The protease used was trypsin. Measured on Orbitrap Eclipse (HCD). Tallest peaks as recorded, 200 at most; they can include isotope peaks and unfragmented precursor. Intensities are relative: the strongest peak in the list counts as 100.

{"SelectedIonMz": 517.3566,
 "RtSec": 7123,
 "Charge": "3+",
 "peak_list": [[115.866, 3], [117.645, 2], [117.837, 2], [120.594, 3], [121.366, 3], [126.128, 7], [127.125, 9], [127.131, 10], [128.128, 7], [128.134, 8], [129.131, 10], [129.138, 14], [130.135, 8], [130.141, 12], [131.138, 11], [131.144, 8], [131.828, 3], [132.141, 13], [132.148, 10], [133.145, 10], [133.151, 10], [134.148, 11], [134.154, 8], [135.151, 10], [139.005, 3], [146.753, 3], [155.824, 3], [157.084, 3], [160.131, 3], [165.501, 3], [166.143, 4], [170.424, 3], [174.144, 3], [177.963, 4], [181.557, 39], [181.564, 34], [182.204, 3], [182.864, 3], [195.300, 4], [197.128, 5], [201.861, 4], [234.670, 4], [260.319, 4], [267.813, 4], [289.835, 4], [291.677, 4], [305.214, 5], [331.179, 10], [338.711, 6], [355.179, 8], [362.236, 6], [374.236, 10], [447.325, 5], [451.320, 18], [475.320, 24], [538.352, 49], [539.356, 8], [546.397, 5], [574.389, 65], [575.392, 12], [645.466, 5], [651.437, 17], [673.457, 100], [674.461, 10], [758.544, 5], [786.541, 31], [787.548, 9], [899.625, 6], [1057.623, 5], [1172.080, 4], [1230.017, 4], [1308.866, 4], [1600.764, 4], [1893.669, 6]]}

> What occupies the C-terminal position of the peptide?
Residue: lysine (K).

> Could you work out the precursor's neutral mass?
The calculation (m/z − 1.00728) × 3 returns 1549.048 Da.

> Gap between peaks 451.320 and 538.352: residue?
With a residue mass of 87.032, serine (S) matches the gap of 87.032.

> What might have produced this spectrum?
  [+304.2071]-GLVVLLISK[+304.2071] - 0.99

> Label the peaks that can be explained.
126.128 reporter, 127.125 reporter, 127.131 reporter, 128.128 reporter, 128.134 reporter, 129.131 reporter, 129.138 reporter, 130.135 reporter, 130.141 reporter, 131.138 reporter, 131.144 reporter, 132.141 reporter, 132.148 reporter, 133.145 reporter, 133.151 reporter, 134.148 reporter, 134.154 reporter, 135.151 reporter, 305.214 tag ion, 362.236 b1, 447.325 a2, 451.320 y1, 475.320 b2, 538.352 y2, 539.356 y2 M+1, 546.397 a3, 574.389 b3, 575.392 b3 M+1, 645.466 a4, 651.437 y3, 673.457 b4, 674.461 b4 M+1, 758.544 a5, 786.541 b5, 787.548 b5 M+1, 899.625 b6

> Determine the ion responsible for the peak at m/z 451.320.
m/z 451.320 corresponds to y1, i.e. the last residue (K), charge 1+.

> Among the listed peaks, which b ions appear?
b1, b2, b3, b4, b5 and b6.